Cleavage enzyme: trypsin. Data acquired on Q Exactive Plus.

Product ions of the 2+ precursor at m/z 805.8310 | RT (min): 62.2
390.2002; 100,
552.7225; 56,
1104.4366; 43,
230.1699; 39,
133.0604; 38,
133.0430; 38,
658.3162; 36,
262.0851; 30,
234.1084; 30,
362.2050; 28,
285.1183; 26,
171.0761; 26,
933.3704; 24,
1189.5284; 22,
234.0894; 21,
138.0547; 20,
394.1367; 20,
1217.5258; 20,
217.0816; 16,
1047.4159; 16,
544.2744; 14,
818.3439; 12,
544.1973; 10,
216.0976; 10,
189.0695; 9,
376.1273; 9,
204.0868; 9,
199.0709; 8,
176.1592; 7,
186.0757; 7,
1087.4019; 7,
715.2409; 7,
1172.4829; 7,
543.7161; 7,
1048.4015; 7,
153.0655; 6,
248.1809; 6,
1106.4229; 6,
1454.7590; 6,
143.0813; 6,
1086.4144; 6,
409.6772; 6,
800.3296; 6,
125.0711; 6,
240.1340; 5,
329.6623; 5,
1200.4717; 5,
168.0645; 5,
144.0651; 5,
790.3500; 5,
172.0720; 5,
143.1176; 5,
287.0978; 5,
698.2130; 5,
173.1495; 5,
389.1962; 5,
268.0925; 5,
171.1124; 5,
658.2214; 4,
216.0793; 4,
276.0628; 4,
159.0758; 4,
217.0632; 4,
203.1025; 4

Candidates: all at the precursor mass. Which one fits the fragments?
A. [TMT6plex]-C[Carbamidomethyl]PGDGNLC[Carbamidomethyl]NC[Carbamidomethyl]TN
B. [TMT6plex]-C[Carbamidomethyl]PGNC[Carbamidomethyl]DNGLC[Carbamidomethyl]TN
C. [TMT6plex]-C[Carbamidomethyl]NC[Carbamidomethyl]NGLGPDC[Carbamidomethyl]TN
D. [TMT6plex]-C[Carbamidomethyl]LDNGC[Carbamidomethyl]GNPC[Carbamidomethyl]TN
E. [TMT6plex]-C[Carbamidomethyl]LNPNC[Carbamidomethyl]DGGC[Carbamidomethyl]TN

The answer is B. Matching the b and y ions to the spectrum gives 6 for A, 11 for B, 5 for C, 5 for D and 5 for E.

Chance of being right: 0.85
Competing matches: [TMT6plex]-C[Carbamidomethyl]PGNC[Carbamidomethyl]DNGIC[Carbamidomethyl]TN (0.10)
Fragment annotation (best match): 133.0430 -> imm(C(cam)); 133.0604 -> y1+; 143.1176 -> int(GL-CO); 171.1124 -> int(GL); 172.0720 -> int(GN); 216.0976 -> y2-H2O+; 217.0816 -> y2-NH3+; 230.1699 -> cleaved tag; 234.0894 -> int(C[Carbamidomethyl]T-CO); 234.1084 -> y2+; 262.0851 -> int(C[Carbamidomethyl]T); 276.0628 -> int(C[Carbamidomethyl]D); 287.0978 -> int(DNG); 362.2050 -> a1+; 376.1273 -> y3-H2O+; 390.2002 -> b1+; 394.1367 -> y3+; 544.2744 -> b3+; 658.2214 -> int(PGNC[Carbamidomethyl]DN); 658.3162 -> b4+; 790.3500 -> a5+; 800.3296 -> b5-H2O+; 818.3439 -> b5+; 933.3704 -> b6+; 1047.4159 -> b7+; 1087.4019 -> b8-NH3+; 1104.4366 -> b8+; 1189.5284 -> a9+; 1217.5258 -> b9+